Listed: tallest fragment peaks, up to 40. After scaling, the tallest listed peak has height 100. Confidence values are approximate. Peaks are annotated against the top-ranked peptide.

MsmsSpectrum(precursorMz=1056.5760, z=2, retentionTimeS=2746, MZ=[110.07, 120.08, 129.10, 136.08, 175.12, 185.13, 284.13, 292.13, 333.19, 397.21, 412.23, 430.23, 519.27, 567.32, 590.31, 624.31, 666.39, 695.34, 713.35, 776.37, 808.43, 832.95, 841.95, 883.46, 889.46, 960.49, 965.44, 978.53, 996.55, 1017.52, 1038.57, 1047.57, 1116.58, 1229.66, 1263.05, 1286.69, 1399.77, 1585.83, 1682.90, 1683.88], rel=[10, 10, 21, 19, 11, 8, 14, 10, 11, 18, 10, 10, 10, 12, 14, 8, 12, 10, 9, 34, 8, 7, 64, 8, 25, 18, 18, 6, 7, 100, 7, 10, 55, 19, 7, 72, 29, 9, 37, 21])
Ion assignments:
175.12 y1
185.13 b2
284.13 int PGE
333.19 y3
397.21 int PGEL
412.23 b5-H2O
430.23 b5
519.27 y4
567.32 int PGELGL
590.31 y5
695.34 b8-H2O
713.35 b8
776.37 y7
808.43 b9-H2O
832.95 y17-H2O^2
841.95 y17^2
883.46 b10
889.46 y8
960.49 y9
978.53 b11-H2O
996.55 b11
1017.52 y10
1047.57 precursor-H2O^2
1116.58 y11
1229.66 y12
1286.69 y13
1399.77 y14
1585.83 y16
1682.90 y17
Putative peptide: LATGSPGELGLVGALGEAWSAR [90%]
PTMs: none
Elemental formula: C93H150N26O30
Calculated mass: 2111.1011 Da
Matched intensity: 82%
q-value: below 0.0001

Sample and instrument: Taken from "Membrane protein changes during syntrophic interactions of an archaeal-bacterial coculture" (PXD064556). The study covers Nitratidesulfovibrio vulgaris str. Hildenborough and Methanococcus maripaludis S2. Sample details: material: whole cells; medium: CCMA medium, anaerobic, 37 °C; time: stationary phase. Enzyme used for proteolysis: trypsin. Mass spectrometer Orbitrap Exploris 480, fragmentation HCD.